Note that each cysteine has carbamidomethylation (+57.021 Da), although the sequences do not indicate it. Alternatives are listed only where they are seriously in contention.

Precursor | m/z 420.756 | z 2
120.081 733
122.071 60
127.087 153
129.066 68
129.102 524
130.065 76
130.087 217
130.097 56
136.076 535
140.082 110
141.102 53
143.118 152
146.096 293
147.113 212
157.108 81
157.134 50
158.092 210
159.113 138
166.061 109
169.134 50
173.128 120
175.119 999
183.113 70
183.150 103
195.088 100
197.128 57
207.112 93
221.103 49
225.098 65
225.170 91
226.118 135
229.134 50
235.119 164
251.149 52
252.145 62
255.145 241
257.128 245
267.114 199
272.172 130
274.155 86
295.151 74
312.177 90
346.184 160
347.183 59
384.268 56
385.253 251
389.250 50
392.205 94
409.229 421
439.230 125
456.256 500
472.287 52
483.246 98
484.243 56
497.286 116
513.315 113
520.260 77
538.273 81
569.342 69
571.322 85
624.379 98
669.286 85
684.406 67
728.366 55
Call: RLADIPR
Probability: 99%
Mods: none
Molecular formula: C36H65N13O10
Share of listed intensity explained: 28%
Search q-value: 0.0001
Precursor neutral mass: 839.497 Da
Ion assignments: 157.11 -> y_1-H2O, 158.09 -> y_1-NH3, 175.12 -> y_1, 255.15 -> y_2-NH3, 272.17 -> y_2, 385.25 -> y_3, 439.23 -> b_4-NH3, 456.26 -> b_4, 569.34 -> b_5, 571.32 -> y_5, 684.41 -> y_6

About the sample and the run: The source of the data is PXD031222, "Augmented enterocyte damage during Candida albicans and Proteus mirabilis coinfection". Species listed for the study: Candida albicans and Proteus mirabilis HI4320. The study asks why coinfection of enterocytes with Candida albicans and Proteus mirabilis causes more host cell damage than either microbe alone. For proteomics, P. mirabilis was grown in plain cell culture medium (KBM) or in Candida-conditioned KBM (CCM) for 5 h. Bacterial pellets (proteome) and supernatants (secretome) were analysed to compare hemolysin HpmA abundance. Recorded for this sample: strain: HI4320; medium: KBM cell culture medium; treatment: none (unconditioned medium); time: 5 h. The digesting enzyme was trypsin. Tandem mass spectra were obtained on Q Exactive HF.